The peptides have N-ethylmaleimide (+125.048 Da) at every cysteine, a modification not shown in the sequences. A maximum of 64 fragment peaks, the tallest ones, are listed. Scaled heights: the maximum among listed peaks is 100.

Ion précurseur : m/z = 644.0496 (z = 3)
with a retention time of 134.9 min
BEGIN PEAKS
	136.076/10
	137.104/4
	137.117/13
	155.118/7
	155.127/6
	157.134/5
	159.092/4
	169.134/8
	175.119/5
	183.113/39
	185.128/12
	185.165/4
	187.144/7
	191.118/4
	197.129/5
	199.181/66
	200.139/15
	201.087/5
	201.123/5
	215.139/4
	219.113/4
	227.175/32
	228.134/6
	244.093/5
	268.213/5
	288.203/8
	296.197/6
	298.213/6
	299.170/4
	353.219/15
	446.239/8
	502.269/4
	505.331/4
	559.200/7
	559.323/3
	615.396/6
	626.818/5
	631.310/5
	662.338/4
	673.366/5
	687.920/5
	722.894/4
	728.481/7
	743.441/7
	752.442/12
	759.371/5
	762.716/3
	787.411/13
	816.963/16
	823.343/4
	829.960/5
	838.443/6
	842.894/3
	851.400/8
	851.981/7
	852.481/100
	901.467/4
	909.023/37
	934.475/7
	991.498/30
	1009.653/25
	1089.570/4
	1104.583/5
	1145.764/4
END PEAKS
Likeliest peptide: ILAEENDK[Label:13C(6)15N(2)]PAILYALLK[Label:13C(6)15N(2)], probability 0.99
Calculated monoisotopic mass: 1929.1158 Da | Precursor mass error: +5.8 ppm | Intensity explained: 57% | Backbone bonds with an ion: 12 of 16 | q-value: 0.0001 | Source protein: Probable ATP-dependent RNA helicase DDX56 (Ddx56, Q9VRI0) | Residues: 237-253 | Organism: Drosophila melanogaster
Labelled peaks: 155.13 = y1, 268.21 = y2, 615.40 = y5, 728.48 = y6, 1009.65 = y9, 505.33 = y9++, 1145.76 = y10, 687.92 = y12++, 752.44 = y13++, 816.96 = y14++, 852.48 = y15++, 909.02 = y16++, 227.18 = b2, 298.21 = b3, 1089.57 = b10, 137.12 = y1-H2O, 743.44 = y13-H2O++, 199.18 = a2, 157.13 = int. LA-CO, 185.13 = int. LA, 201.09 = int. AE, 244.09 = int. EN, 136.08 = imm Y

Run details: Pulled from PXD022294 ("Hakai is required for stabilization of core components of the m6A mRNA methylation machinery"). The sample originates from Drosophila melanogaster. Recorded for this sample: strain: S2R+; material: cells; silac mix: Hakai knockdown (heavy) vs lacZ control knockdown (light), forward. Peptides were generated by digestion with trypsin. For these measurements the instrument was Q Exactive Plus and fragmentation was done by HCD.